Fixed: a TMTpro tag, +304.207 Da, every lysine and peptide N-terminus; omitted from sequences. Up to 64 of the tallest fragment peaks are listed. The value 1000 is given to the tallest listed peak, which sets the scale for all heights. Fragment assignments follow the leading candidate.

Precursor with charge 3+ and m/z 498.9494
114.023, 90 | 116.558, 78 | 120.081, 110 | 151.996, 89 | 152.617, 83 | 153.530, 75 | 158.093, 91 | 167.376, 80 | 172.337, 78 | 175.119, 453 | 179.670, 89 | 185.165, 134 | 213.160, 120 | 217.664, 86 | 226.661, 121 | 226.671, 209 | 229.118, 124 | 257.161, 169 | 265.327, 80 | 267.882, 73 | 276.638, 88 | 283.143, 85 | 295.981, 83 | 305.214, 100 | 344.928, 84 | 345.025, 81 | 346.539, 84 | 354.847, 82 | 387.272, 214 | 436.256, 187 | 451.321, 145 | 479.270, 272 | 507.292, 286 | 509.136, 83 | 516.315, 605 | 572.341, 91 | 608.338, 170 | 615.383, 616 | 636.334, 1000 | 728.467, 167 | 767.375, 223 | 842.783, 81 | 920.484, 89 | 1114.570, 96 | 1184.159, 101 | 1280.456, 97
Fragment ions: y(1)-17 (158.093), y(1) (175.119), LV-28 internal (185.165), LV internal (213.160), VE internal (229.118), y(2)-17 (257.161), intact tag (305.214), y(3) (387.272), b(1) (436.256), b(2) (507.292), y(4) (516.315), a(3) (608.338), y(5) (615.383), b(3) (636.334), y(6) (728.467), b(4) (767.375)
Best candidate: MAEMLVELVR - 99%
Modified residues: only the fixed ones; Chemical formula: C59[13C]7H116N14[15N]2O18S2; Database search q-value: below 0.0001; Source protein: MORF4 family-associated protein 1 (MRFAP1, Q9Y605); Position in protein: 110-119; Measured neutral mass: 1493.826 Da; Residues the ladder does not order: L8-V9

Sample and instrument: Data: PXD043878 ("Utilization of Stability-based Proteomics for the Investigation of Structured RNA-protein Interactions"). The sample is from Homo sapiens. Sample conditions: strain: LNCaP; material: nuclear lysate. Enzyme used for proteolysis: trypsin. The spectra come from Orbitrap Exploris 480, and fragmentation was by HCD.